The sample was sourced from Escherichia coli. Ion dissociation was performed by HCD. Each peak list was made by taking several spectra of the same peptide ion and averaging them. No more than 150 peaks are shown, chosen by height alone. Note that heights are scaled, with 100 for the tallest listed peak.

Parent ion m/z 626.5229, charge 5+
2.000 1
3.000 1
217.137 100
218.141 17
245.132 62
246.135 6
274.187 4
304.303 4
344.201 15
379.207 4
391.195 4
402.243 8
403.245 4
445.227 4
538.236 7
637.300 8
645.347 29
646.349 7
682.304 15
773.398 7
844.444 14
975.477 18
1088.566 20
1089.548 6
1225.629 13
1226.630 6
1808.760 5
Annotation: 217.14 is a2, 218.14 is a2 isotope, 245.13 is b2, 246.14 is b2 isotope, 274.19 is y2, 344.20 is b3, 379.21 is int(AVAH), 402.24 is y3, 403.25 is y3 isotope, 445.23 is int(VAHH), 645.35 is y5, 646.35 is y5 isotope, 773.40 is y6, 844.44 is y7, 975.48 is y8, 1088.57 is y9, 1225.63 is y10, 1226.63 is y10 isotope
Top hit: LMVMAGGTGGHVFPGLAVAHHLMAQGWQVR, probability 90%
Mods: none | Chemical formula: C140H218N42O34S3 | Intensity explained: 87% | Backbone bonds with an ion: 10 of 29 | Protein's organism: Escherichia coli